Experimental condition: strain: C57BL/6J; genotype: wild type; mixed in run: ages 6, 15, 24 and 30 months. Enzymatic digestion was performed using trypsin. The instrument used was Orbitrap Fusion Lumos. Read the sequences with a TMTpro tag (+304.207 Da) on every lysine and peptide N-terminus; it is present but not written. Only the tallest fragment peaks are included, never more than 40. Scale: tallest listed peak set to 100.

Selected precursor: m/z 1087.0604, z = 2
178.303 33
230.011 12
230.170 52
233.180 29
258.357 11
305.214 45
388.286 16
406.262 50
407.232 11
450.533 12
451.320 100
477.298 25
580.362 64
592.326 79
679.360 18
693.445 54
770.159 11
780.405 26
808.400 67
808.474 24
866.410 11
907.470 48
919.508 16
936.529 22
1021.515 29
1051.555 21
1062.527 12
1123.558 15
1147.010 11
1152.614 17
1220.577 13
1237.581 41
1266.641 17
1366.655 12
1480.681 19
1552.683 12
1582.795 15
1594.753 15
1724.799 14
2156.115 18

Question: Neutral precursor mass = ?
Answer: The calculation (m/z − 1.00728) × 2 returns 2172.106 Da.

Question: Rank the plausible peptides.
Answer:
1. TADSEVNTDQDIEK 99%

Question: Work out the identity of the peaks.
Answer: {"451.320": "y1 +K", "580.362": "y2 +E", "693.445": "y3 +I", "808.474": "y4 +D", "936.529": "y5 +Q", "1051.555": "y6 +D", "1152.614": "y7 +T", "1266.641": "y8 +N", "406.262": "b1 +T", "477.298": "b2 +A", "592.326": "b3 +D", "679.360": "b4 +S", "808.400": "b5 +E", "907.470": "b6 +V", "1021.515": "b7 +N", "1237.581": "b9 +TD", "1480.681": "b11 +QD", "919.508": "y5-17", "780.405": "a5", "305.214": "intact tag"}